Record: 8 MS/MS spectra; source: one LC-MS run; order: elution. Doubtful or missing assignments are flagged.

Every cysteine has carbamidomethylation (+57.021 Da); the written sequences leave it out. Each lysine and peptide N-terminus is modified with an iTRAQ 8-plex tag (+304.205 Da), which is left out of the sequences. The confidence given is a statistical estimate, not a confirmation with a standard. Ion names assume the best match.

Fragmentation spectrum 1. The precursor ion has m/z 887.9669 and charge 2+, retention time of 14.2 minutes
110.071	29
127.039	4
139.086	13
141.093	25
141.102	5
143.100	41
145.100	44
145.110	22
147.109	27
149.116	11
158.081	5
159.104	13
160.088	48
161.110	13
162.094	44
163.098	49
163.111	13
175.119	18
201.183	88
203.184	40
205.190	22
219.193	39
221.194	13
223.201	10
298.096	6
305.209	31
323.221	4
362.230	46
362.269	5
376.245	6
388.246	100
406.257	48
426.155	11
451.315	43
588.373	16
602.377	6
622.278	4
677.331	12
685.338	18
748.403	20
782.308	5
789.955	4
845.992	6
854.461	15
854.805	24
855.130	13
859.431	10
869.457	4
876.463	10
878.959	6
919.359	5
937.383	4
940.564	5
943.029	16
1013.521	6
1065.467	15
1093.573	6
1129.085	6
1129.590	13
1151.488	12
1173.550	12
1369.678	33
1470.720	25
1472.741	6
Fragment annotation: 110.071 Imm-H, 305.209 whole tag, 406.257 b1, 426.155 int CHQ, 451.315 y1, 588.373 y2, 602.377 b3, 622.278 int PVCHQ, 685.338 y8(2+), 748.403 y3, 782.308 int PVCHQC, 859.431 y4-17, 876.463 y4, 878.959 prec-18(2+), 1013.521 y5, 1173.550 y6, 1369.678 y8
Peptide: TPVCHQCHK (99%)
Cleavages seen: 7 of 8
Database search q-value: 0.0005
Taxon: Homo sapiens
Order taken from the database: P2-V3

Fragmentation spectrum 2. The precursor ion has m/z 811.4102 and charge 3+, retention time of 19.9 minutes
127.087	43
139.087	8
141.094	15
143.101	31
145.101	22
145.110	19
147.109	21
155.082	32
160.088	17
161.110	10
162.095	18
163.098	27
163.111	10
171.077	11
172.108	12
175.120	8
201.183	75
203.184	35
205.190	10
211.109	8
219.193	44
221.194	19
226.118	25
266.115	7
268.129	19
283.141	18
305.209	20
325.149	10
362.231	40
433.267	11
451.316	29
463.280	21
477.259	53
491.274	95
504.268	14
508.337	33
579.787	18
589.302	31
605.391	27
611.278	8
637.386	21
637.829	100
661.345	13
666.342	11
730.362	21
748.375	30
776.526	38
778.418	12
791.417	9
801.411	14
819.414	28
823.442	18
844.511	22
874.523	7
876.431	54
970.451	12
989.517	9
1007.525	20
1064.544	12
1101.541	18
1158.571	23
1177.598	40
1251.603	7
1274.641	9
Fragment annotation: 127.087 int GP-28, 155.082 int GP, 171.077 int P(ox)G, 211.109 int PP(ox), 226.118 int PQ, 268.129 int GPP(ox), 283.141 int GPQ, 305.209 whole tag, 325.149 int GPP(ox)G, 362.231 b1, 451.316 y1, 463.280 a2, 491.274 b2, 504.268 y7(2+), 508.337 y2, 589.302 y9(2+), 637.386 y3, 637.829 y10(2+), 661.345 b4, 666.342 y11(2+), 730.362 y12(2+), 748.375 b5, 791.417 a6, 801.411 b6-18, 819.414 b6, 823.442 y5, 876.431 b7, 989.517 y7-18, 1007.525 y7, 1064.544 y8, 1101.541 b9, 1158.571 b10, 1177.598 y9, 1274.641 y10
Peptide: GEP(ox)GSAGPQGPP(ox)GPSGEEGK (75%)

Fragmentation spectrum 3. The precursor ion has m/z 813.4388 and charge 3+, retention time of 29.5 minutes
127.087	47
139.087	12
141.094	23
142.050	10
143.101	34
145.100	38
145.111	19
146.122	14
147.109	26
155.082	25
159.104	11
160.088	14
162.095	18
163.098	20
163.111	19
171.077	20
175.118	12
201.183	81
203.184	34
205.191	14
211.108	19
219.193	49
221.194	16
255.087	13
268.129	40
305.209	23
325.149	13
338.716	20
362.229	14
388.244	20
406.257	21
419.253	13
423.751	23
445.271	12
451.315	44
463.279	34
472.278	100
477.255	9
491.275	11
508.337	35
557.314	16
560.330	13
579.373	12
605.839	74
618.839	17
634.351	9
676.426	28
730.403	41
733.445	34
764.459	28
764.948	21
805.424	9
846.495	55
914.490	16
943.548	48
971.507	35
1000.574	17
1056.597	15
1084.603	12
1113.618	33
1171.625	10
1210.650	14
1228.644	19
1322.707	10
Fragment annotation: 127.087 int GP-28, 155.082 int GP, 171.077 int P(ox)G, 211.108 int PP(ox), 268.129 int GPP(ox), 305.209 whole tag, 325.149 int GPP(ox)G, 338.716 y4(2+), 406.257 b1, 423.751 y6(2+), 445.271 b2-18, 451.315 y1, 463.279 b2, 472.278 y7(2+), 508.337 y2, 557.314 y9(2+), 560.330 b3, 579.373 y3, 605.839 y10(2+), 634.351 y11(2+), 676.426 y4, 730.403 b5, 733.445 y5, 846.495 y6, 914.490 b7, 943.548 y7, 971.507 b8, 1000.574 y8, 1056.597 a9, 1084.603 b9, 1113.618 y9, 1171.625 b10, 1228.644 b11
Peptide: TGPP(ox)GPSGISGPP(ox)GPP(ox)GPAGK (75%)

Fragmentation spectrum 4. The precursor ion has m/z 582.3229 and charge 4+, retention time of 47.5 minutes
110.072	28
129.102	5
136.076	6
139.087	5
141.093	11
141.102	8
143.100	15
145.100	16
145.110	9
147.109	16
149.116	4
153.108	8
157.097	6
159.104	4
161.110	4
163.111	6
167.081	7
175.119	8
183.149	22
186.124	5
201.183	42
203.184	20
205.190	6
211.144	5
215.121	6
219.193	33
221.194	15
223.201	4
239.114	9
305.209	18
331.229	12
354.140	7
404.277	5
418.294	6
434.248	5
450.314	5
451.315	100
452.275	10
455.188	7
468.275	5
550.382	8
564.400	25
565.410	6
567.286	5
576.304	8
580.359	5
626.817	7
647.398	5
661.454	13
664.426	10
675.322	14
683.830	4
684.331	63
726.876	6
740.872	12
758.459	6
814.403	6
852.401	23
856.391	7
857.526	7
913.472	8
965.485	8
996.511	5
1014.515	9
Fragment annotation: 110.072 Imm-H, 183.149 int LP-28, 211.144 int LP, 239.114 int TH, 305.209 whole tag, 331.229 y3(2+), 354.140 int HTD, 451.315 y1, 452.275 b1, 455.188 int THTD, 564.400 y2, 567.286 b7-18(2+), 626.817 b8(2+), 661.454 y3, 675.322 b9-18(2+), 684.331 b9(2+), 740.872 b10(2+), 814.403 b4, 913.472 b5, 996.511 b6-18, 1014.515 b6
Peptide: FTCTVTHTDLPSPLK at M+1 (99%)
Cleavages seen: 10 of 14
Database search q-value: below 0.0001
Order taken from the database: T2-T4, H7-T8, P11-S12

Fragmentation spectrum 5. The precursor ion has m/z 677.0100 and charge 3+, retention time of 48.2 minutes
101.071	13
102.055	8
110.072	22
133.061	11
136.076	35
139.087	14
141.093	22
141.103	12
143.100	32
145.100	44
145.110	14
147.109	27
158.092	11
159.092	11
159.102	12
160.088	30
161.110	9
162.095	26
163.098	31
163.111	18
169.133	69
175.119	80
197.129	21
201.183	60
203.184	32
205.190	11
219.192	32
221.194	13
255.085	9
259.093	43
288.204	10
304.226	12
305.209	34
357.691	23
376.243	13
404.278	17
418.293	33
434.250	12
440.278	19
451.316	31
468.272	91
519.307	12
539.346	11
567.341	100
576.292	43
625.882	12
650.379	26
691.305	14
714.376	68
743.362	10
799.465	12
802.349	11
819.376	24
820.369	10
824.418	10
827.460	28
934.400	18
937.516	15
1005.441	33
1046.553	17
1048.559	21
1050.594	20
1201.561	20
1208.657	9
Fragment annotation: 101.071 Imm-Q, 136.076 Imm-Y, 158.092 y1-17, 175.119 y1, 288.204 y2, 440.278 a1, 468.272 b1, 539.346 a2, 567.341 b2, 576.292 y4, 650.379 b3-64, 691.305 y5, 714.376 b3, 799.465 a4, 802.349 y6-17, 819.376 y6, 827.460 b4, 934.400 y7, 1005.441 y8, 1201.561 y10
Peptide: YVM(ox)LPVADQDQCIR at M+1 (99%)
Cleavages seen: 11 of 13
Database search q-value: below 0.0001
Taxon: Homo sapiens
Order taken from the database: P5-V6, Q11-C12

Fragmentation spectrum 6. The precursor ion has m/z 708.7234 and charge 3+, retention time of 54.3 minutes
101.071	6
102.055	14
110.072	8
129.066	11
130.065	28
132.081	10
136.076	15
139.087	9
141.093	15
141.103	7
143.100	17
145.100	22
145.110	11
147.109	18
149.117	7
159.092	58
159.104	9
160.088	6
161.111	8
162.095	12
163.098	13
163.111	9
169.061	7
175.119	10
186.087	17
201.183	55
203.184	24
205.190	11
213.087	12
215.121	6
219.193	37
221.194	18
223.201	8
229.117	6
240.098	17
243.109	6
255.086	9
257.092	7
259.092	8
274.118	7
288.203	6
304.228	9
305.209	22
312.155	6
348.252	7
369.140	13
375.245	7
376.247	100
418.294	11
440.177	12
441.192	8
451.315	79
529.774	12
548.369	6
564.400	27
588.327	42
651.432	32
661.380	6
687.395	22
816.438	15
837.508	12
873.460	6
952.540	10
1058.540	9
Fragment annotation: 101.071 Imm-Q, 102.055 Imm-E, 159.092 Imm-W, 243.109 int GQG, 305.209 whole tag, 312.155 int PDV, 348.252 a1, 376.247 b1, 451.315 y1, 564.400 y2, 588.327 b3, 651.432 y3, 687.395 b4, 816.438 b5, 837.508 y4, 873.460 b6, 952.540 y5, 1058.540 b8
Peptide: APDVEGQGLDWSLK at M+1 (99%)
Cleavages seen: 11 of 13
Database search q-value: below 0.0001
Taxon: Homo sapiens
Order taken from the database: P2-D3, Q7-G8

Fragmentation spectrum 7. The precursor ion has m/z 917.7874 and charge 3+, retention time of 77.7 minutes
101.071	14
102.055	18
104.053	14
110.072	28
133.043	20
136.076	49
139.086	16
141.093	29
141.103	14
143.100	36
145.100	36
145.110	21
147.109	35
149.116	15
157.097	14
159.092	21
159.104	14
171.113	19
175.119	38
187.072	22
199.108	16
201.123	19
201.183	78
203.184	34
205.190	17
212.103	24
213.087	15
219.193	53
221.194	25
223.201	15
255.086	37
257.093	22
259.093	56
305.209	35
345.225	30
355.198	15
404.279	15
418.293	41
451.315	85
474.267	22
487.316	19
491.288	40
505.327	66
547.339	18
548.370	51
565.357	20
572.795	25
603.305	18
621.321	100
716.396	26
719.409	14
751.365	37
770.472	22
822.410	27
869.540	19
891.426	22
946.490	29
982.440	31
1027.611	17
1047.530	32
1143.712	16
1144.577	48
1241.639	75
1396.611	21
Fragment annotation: 102.055 Imm-E, 104.053 Imm-M, 133.043 Imm-C(cam), 159.092 Imm-W, 175.119 y1, 345.225 y3, 474.267 y4, 491.288 b1, 572.795 y10(2+), 603.305 y5, 621.321 y11(2+), 716.396 y6, 751.365 b3, 822.410 b4, 946.490 y8, 982.440 b5, 1047.530 y9, 1144.577 y10, 1241.639 y11, 1396.611 b9
Peptide: WMEACLGEDLPPTTELEEGLR at M+1 (99%)
Cleavages seen: 14 of 20
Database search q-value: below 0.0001
Taxon: Homo sapiens
Order taken from the database: M2-E3, L6-D9, T14-E15, G19-L20

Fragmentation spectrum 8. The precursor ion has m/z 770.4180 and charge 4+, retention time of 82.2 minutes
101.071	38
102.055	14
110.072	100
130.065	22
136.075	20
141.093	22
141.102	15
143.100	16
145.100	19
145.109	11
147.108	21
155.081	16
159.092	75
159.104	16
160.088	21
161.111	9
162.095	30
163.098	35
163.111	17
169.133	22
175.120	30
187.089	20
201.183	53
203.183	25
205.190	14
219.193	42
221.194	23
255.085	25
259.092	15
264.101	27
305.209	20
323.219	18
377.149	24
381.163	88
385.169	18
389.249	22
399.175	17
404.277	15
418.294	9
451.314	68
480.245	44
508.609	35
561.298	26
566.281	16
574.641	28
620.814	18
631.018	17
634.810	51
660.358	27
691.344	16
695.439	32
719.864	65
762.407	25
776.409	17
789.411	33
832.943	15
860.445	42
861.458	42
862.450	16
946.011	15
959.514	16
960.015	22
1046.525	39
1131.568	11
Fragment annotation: 102.055 Imm-E, 110.072 Imm-H, 155.081 int GP, 159.092 Imm-W, 175.120 y1, 259.092 int EE, 389.249 y3, 480.245 b10(3+), 561.298 y5, 566.281 b7(2+), 574.641 b13(3+), 634.810 b8(2+), 691.344 b9(2+), 719.864 b10(2+), 776.409 b11(2+), 789.411 y7, 832.943 b12(2+), 860.445 y8, 861.458 b13(2+), 959.514 b15(2+), 960.015 b15(2+) iso1, 1046.525 y9, 1131.568 b7
Peptide: ERGPEEEHLGILGPVIWAEVGDTIR at M+2 (99%)
Cleavages seen: 14 of 24
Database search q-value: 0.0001
Taxon: Homo sapiens
Order taken from the database: E1-E7, P14-V15, E19-V20, G21-D22, T23-I24

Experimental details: Taxon: Homo sapiens. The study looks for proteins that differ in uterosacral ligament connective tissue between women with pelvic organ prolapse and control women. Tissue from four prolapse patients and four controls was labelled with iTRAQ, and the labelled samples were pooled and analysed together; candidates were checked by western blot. Recorded for this sample: material: uterosacral ligament connective tissue. The peptides come from proteins digested with trypsin. Instrument | Q Exactive.